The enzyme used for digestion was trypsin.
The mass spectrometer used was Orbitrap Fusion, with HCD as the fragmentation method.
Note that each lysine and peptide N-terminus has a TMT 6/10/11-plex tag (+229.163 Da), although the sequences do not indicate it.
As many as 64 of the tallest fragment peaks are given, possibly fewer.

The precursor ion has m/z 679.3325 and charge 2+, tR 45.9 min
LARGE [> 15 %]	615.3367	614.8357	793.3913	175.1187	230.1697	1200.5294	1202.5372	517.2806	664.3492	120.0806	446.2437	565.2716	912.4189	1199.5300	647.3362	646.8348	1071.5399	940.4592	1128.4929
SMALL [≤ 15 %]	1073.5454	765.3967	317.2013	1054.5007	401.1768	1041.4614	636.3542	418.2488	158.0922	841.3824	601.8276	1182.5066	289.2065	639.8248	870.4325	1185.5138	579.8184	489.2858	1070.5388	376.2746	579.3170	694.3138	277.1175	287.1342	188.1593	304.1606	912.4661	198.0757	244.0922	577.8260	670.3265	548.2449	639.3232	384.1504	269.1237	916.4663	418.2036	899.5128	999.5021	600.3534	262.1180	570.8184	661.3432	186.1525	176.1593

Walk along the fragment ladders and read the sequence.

The precursor at m/z 679.3325 with charge 2+ has a neutral mass of 1356.650 Da.

From a start of water plus a proton (19.018), the y ions read from the C-terminal end:
y1 175.1187: +156.1009 = R
y2 304.1606: +129.0419 = E
y3 418.2036: +114.0430 = N
y4 565.2716: +147.0680 = F
y5 694.3138: +129.0422 = E
y6 841.3824: +147.0686 = F
y7 912.4189: +71.0365 = A
y8 1041.4614: +129.0425 = E
MH+ exceeds the last y ion by 316.20, corresponding to S with the terminal +229.16

b ladder from the N-terminus, baseline proton = 1.007:
b1 317.2013: +316.1940 = S with the terminal +229.16
b2 446.2437: +129.0424 = E
b3 517.2806: +71.0369 = A
b4 664.3492: +147.0686 = F
b5 793.3913: +129.0421 = E
b6 940.4592: +147.0679 = F
b7 1054.5007: +114.0415 = N
Last b ion to MH+ minus water: 285.15 = maybe E + R, or V + W; order not shown

The matching peptide is SEAFEFNER; 1356.651 Da is its calculated mass.

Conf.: 99%
Annotation: 120.0806 [Imm-F], 158.0922 [y1-NH3], 175.1187 [y1], 230.1697 [tag ion], 244.0922 [internal NE], 262.1180 [internal FN], 277.1175 [internal FE], 287.1342 [y2-NH3], 289.2065 [a1], 304.1606 [y2], 317.2013 [b1], 401.1768 [y3-NH3], 418.2036 [y3], 418.2488 [a2], 446.2437 [b2], 489.2858 [a3], 517.2806 [b3], 548.2449 [y4-NH3], 565.2716 [y4], 636.3542 [a4], 664.3492 [b4], 670.3265 [precursor-H2O++], 694.3138 [y5], 765.3967 [a5], 793.3913 [b5], 841.3824 [y6], 912.4189 [y7], 912.4661 [a6], 940.4592 [b6], 1041.4614 [y8], 1054.5007 [b7]